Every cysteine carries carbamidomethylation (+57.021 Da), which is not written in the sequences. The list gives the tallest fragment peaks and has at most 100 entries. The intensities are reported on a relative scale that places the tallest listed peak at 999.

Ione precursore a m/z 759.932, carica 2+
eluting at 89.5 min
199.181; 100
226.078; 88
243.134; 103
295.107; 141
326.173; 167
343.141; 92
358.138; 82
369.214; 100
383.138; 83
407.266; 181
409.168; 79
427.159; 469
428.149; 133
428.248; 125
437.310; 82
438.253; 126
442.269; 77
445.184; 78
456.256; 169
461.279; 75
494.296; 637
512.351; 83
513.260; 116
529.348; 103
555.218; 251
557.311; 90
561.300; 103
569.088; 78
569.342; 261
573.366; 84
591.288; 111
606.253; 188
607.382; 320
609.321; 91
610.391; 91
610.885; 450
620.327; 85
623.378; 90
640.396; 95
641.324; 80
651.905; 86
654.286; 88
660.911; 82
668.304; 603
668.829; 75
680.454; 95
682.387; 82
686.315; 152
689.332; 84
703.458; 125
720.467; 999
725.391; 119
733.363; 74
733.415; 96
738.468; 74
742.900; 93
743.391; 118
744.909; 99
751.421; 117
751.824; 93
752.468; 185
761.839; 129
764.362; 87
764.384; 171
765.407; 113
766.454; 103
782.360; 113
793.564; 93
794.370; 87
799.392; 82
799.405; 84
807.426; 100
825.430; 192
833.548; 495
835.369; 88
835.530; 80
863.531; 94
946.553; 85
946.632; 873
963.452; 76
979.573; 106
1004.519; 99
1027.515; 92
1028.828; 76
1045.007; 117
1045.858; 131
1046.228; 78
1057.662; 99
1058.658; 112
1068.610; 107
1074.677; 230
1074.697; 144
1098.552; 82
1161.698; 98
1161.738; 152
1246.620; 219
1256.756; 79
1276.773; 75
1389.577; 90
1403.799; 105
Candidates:
1. ENSNQLILLSFLK (high, 98%)
Theoretical neutral mass: 1517.8453 Da | Bonds covered: 7 of 12 | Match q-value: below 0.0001 | Residues the ladder does not order: E1-N4, F11-K13
Peak labels:
y3	407.266
y4	494.296
y5	607.382
y6	720.467
y7	833.548
y8	946.632
y9	1074.697
b6	686.315
b7	799.392
y9-NH3	1057.662
b2-H2O	226.078
b4-H2O	427.159
b4-NH3	428.149
b5-H2O	555.218
b6-H2O	668.304
b7-NH3	782.360
prec-NH3++	751.421
LLSF internal	461.279
y9-NH3 iso1	1058.658

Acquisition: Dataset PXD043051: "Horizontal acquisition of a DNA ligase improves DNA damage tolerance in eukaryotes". Sampled organism(s): Adineta vaga. Conditions of this sample: material: whole animal soluble protein extract. Enzyme: trypsin. For these measurements the instrument was timsTOF Pro.